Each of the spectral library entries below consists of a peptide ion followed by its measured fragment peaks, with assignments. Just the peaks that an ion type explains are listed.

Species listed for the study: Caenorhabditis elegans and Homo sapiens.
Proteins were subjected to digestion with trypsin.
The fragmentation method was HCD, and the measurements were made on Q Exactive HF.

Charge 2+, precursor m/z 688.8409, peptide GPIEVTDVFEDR
102.055	13	imm E
120.081	36	imm F
127.087	51	a2
155.082	100	b2
158.093	9	y1-17
173.128	9	int(VT-28)
175.119	50	y1
183.113	7	int(VT-18)
183.150	34	int(PI-28)
201.123	14	int(VT)
211.144	17	int(PI)
215.139	7	int(IE-28)
240.171	26	a3
243.133	10	int(IE)
250.155	9	b3-18
268.165	23	b3
290.148	14	y2
369.213	13	a4
397.209	17	b4
566.261	10	y4
665.326	34	y5
780.355	15	y6
881.402	48	y7
980.472	36	y8
1091.497	8	y9-18
1109.512	41	y9
1222.593	15	y10
Estimated probability: 0.99

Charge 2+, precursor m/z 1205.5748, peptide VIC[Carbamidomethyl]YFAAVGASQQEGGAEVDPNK
185.165	11	a2
212.103	13	int(PN)
213.160	14	b2
261.157	9	y2
274.122	10	int(IC[Carbamidomethyl])
296.106	20	int(C[Carbamidomethyl]Y-28)
324.102	20	int(C[Carbamidomethyl]Y)
340.197	8	y3-18
358.209	86	y3
373.191	47	b3
382.176	10	int(YFA)
437.185	9	int(IC[Carbamidomethyl]Y)
471.170	35	int(C[Carbamidomethyl]YF)
473.237	34	y4
536.252	11	b4
542.203	20	int(C[Carbamidomethyl]YFA)
572.305	13	y5
584.250	9	int(IC[Carbamidomethyl]YF)
683.323	11	b5
684.317	10	y6-17
701.351	14	y6
754.360	15	b6
772.381	8	y7
811.387	8	y8-18
825.400	20	b7
829.402	10	y8
886.426	33	y9
924.456	8	b8
1015.469	16	y10
1126.492	8	y11-17
1143.512	11	y11
1358.614	27	y13
1429.660	16	y14
1468.669	7	y15-18
1486.675	100	y15
1585.742	30	y16
1656.787	30	y17
1727.822	23	y18
1874.904	14	y19
Estimated probability: 0.99

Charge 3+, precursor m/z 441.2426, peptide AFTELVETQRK
101.072	5	imm Q
102.056	6	imm E
120.081	100	imm F
129.102	21	y1-18
130.087	9	y1-17
147.113	12	y1
191.118	50	a2
219.114	10	b2
266.664	4	y4(2+)
344.181	10	int(TEL)
380.720	9	y6(2+)
437.260	6	y7(2+)
492.777	5	y8-18(2+)
532.319	18	y4
643.352	5	b6-18
661.362	31	b6
760.433	25	y6
873.518	18	y7
Estimated probability: 0.99

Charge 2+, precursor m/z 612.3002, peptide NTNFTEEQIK
86.097	54	imm L/I
87.056	32	a1
101.071	30	imm Q
102.055	44	imm E
120.081	73	imm F
129.103	63	y1-18
130.087	47	y1-17
147.113	100	y1
188.103	43	a2
198.087	17	b2-18
199.072	11	b2-17
216.099	55	b2
260.198	16	y2
488.199	12	int(TEEQ)
517.297	13	y4
646.344	19	y5
747.390	29	y6
894.456	18	y7
1008.497	15	y8
Estimated probability: 0.99